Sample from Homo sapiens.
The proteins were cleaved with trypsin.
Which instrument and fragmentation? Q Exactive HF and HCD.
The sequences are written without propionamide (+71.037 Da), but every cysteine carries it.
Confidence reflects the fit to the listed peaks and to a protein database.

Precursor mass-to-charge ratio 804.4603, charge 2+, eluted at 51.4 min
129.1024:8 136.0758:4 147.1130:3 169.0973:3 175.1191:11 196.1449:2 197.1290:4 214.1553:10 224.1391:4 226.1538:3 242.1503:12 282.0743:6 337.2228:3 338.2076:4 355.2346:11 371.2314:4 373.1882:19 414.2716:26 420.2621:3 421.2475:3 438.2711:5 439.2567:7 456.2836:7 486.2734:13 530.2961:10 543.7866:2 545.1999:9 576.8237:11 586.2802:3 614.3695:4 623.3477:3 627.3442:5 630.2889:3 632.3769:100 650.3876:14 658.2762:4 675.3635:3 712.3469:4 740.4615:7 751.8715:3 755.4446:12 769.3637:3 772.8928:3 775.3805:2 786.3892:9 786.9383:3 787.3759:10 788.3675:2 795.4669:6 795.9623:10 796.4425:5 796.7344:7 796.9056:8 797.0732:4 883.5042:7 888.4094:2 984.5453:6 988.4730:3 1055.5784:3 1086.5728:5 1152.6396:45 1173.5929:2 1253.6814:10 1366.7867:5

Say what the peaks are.
147.1130 -> y1 +K | 530.2961 -> y5 | 755.4446 -> y7 +PK | 883.5042 -> y9 +GA | 984.5453 -> y10 +T | 1055.5784 -> y11 +A | 1152.6396 -> y12 +P | 576.8237 -> y12^2 | 1253.6814 -> y13 +T | 627.3442 -> y13^2 | 1366.7867 -> y14 +L | 242.1503 -> b2 +QL | 355.2346 -> b3 +L | 456.2836 -> b4 +T | 129.1024 -> y1-H2O | 675.3635 -> y14-NH3^2 | 224.1391 -> b2-H2O | 337.2228 -> b3-H2O | 338.2076 -> b3-NH3 | 438.2711 -> b4-H2O | 439.2567 -> b4-NH3 | 214.1553 -> a2 | 795.4669 -> precursor-H2O^2 | 795.9623 -> precursor-H2O^2+i

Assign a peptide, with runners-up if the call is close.
QLLTPATGAPKPQGTK (confidence 0.99)

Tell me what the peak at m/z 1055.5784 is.
m/z 1055.5784 represents y11, namely the last 11 residues (ATGAPKPQGTK), charge 1+.